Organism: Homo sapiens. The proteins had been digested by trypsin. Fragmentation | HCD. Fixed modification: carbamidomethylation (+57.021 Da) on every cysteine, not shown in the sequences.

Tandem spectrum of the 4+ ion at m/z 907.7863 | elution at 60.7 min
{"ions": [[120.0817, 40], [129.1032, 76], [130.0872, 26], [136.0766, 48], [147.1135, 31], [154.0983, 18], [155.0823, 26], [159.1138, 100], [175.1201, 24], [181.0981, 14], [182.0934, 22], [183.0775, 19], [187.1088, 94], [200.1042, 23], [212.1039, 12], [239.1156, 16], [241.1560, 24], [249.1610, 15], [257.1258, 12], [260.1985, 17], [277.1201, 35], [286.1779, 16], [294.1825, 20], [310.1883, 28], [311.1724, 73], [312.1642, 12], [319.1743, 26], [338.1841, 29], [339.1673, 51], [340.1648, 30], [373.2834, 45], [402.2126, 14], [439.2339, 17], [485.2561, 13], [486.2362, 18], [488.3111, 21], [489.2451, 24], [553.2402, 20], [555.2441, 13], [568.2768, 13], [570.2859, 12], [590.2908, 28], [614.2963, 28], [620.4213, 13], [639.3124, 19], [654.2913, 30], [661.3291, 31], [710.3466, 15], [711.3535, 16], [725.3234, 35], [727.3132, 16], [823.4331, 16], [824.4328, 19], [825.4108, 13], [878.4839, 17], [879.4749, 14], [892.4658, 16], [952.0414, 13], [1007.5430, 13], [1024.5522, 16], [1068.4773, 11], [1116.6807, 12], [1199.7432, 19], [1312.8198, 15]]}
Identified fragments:
147.1135,y1 +K
260.1985,y2 +I
373.2834,y3 +L
488.3111,y4 +D
1199.7432,y10
1312.8198,y11 +I
200.1042,b2 +QA
257.1258,b3 +G
129.1032,y1-H2O
130.0872,y1-NH3
182.0934,b2-H2O
183.0775,b2-NH3
239.1156,b3-H2O
338.1841,b4-H2O
339.1673,b4-NH3
485.2561,b5-H2O
486.2362,b5-NH3
614.2963,b6-H2O
711.3535,b7-H2O
1024.5522,b10-H2O
286.1779,AIT internal
120.0817,immonium F
Interpretation: QAGVFEPTIVKVKSLKFATEAAITILRIDDLIK - 90%
Modified residues: none
Mass error: +4.0 ppm
Bonds covered: 8 of 32
Taxon: Homo sapiens